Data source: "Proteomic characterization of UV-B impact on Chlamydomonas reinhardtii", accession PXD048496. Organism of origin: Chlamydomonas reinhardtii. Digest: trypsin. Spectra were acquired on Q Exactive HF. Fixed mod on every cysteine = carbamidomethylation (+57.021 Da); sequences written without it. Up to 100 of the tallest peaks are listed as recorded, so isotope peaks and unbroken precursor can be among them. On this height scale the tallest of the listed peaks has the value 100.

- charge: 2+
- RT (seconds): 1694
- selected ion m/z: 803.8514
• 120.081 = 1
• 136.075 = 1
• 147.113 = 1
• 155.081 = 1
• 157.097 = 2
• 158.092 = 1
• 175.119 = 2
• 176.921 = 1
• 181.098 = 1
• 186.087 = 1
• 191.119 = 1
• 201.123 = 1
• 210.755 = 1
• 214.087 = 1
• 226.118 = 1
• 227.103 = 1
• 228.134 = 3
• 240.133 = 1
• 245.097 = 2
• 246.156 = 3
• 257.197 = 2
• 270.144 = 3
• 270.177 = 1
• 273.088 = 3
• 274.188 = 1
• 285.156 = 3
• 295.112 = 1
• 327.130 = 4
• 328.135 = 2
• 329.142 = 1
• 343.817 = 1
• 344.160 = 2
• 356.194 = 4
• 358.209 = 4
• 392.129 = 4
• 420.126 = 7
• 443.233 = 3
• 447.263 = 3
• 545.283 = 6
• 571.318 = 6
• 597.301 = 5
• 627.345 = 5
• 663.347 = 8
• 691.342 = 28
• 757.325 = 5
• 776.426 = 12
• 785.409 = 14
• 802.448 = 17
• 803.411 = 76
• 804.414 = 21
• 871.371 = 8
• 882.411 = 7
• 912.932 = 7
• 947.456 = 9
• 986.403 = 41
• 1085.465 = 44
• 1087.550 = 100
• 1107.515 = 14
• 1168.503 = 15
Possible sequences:
#1 GVAFM(ox)VDNCSYTAR 99%
Theoretical neutral mass: 1605.6916 Da
Precursor mass error: -2.1 ppm
Matched intensity: 25%
Protein: Acetohydroxy-acid reductoisomerase (CHLRE_10g434750v5, A8IAT4)
Taxon: Chlamydomonas reinhardtii
Residues whose order the peaks leave open: G1-V2, F4-M5, S10-T12
Identified fragments:
| m/z | ion |
|---|---|
| 1085.47 | y9 |
| 986.40 | y8 |
| 1168.50 | y10-CH4SO |
| 871.37 | y7 |
| 757.33 | y6 |
| 597.30 | y5 |
| 228.13 | b3 |
| 246.16 | y2 |
| 175.12 | y1 |
| 157.10 | b2 |
| 136.08 | Imm-Y |
| 158.09 | y1-NH3 |
| 120.08 | Imm-F |
Probably co-isolated: NAVAVLEAPNPTAPGGK (2+), giving y1 147.11, b2 186.09, b3 285.16, b4 356.19, y4 358.21, y7 627.35